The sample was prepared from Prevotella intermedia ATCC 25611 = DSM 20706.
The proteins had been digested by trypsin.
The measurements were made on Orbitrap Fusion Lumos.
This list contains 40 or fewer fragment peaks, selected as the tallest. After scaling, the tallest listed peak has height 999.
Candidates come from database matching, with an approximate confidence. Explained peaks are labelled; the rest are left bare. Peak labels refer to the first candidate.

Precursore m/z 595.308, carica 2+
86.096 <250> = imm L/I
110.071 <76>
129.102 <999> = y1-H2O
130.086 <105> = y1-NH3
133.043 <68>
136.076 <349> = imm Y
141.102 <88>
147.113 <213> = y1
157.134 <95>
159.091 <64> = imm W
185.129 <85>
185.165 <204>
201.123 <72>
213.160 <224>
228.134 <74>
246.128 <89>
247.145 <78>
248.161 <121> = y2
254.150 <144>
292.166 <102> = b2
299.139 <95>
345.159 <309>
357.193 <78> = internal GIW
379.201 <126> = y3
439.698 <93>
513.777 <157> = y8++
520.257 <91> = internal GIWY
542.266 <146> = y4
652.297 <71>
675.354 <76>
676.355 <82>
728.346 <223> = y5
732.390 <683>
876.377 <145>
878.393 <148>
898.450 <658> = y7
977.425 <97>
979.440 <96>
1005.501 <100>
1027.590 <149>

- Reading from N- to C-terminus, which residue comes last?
  Lysine, K.

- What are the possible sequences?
  YKGIWYMTK
How sure: 0.99
Could also be: -